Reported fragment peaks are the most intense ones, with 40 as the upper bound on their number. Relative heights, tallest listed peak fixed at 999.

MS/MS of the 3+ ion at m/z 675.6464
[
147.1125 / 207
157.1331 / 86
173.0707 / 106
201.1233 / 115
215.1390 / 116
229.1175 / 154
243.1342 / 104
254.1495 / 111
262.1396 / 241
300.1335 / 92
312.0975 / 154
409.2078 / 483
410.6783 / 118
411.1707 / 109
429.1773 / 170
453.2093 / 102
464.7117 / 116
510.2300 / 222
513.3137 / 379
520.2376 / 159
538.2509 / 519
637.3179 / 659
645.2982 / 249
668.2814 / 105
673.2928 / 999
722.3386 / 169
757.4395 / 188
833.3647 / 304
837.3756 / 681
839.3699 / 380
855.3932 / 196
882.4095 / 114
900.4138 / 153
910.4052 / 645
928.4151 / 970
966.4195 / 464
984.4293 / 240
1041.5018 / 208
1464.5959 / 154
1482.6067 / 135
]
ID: DLSHGYPSAIEW(diox)VEFDK, good, 90%
Modifications: dioxidation on W12 | Chemical formula: C92H129N21O31 | Calculated mass: 2023.9163 Da | Share of listed intensity explained: 77% | Bonds covered: 12 of 16 | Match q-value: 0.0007 | Species: Caenorhabditis elegans | Neutral mass: 2023.917 Da
Fragment assignments:
147.1125 y1 +K
262.1396 y2 +D
409.2078 y3 +F
538.2509 y4 +E
637.3179 y5 +V
855.3932 y6 +W(diox)
984.4293 y7 +E
229.1175 b2 +DL
453.2093 b4 +SH
510.2300 b5 +G
673.2928 b6 +Y
928.4151 b9 +PSA
464.7117 b9++
1041.5018 b10 +I
520.2376 y4-H2O
837.3756 y6-H2O
966.4195 y7-H2O
839.3699 b8-H2O
910.4052 b9-H2O
201.1233 a2
645.2982 a6
900.4138 a9
215.1390 IE-CO internal
243.1342 IE internal

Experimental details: The sample originates from Caenorhabditis elegans. Experimental condition: material: whole worm lysate, RNA bait pulldown; time: gravid adult; medium: NGM plates with E. coli HB101. Proteins were cut into peptides with trypsin. These spectra were measured on Q Exactive. Fragments with a clear isotope pattern were recalculated as singly charged ions.